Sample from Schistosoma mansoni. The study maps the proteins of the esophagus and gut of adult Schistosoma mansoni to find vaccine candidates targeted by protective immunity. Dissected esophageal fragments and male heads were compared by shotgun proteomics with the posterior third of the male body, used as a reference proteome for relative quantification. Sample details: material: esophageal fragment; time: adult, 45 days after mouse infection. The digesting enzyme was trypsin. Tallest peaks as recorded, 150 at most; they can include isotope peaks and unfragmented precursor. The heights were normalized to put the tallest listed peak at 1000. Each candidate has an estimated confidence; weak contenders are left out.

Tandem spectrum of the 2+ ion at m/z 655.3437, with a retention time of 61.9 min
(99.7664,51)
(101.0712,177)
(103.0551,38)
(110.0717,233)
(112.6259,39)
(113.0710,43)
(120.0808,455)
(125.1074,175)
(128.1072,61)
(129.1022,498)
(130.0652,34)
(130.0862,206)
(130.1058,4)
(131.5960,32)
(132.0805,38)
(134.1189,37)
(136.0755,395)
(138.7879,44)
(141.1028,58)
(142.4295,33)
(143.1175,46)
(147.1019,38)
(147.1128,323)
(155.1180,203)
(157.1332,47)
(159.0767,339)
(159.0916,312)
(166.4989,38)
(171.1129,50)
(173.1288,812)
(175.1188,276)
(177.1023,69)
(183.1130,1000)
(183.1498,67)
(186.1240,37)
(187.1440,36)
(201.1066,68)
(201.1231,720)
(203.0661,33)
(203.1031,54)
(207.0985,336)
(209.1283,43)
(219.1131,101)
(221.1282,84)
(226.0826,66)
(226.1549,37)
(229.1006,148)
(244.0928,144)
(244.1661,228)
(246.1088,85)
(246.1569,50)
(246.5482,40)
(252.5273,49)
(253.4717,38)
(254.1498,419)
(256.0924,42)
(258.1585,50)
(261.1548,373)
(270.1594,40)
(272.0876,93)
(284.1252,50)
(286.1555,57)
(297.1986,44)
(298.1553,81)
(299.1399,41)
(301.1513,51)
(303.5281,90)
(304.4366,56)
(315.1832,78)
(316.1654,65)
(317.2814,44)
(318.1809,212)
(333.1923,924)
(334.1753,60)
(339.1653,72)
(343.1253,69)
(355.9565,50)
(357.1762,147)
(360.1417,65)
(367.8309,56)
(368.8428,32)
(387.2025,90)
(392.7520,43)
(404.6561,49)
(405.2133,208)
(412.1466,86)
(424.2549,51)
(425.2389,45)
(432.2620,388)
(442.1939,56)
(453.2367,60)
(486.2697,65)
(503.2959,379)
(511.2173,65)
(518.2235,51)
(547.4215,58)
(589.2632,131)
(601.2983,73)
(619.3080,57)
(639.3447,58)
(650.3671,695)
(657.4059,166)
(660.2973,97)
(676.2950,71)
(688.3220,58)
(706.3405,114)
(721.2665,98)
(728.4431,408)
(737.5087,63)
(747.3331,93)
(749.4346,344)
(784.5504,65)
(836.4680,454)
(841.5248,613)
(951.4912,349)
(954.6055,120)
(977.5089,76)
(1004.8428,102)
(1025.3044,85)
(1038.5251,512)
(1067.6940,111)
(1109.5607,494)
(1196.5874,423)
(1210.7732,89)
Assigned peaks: 120.0808 [immonium F], 129.1022 [y_1-H2O], 130.0862 [y_1-NH3], 130.1058 [y_1-H2O 13C], 143.1175 [int. AV-CO], 147.1128 [y_1], 159.0767 [int. SA], 159.0916 [immonium W], 171.1129 [int. AV], 173.1288 [a_2], 183.1130 [b_2-H2O], 201.1231 [b_2], 203.0661 [int. SD], 219.1131 [int. FA], 244.1661 [a_3], 246.1088 [int. SAS], 254.1498 [b_3-H2O], 258.1585 [int. VW-CO], 286.1555 [int. VW], 315.1832 [y_2-H2O], 316.1654 [y_2-NH3], 318.1809 [int. VFA], 333.1923 [y_2], 334.1753 [int. SVF], 405.2133 [int. SVFA], 432.2620 [y_3], 486.2697 [y_4-NH3], 503.2959 [y_4], 650.3671 [y_5], 749.4346 [y_6], 836.4680 [y_7], 951.4912 [y_8], 1038.5251 [y_9], 1109.5607 [y_10], 1196.5874 [y_11]
Best candidate: LSASDSVFAVWK (very high)
Mods: none
Chemical formula: C61H92N14O18
Mass error: +1.1 ppm
Backbone bonds with an ion: 11 of 11
Protein match: C2H2-type domain-containing protein (A0A5K4F0M7)
Organism: Schistosoma mansoni
Precursor neutral mass: 1308.673 Da
Order not shown by the fragments: none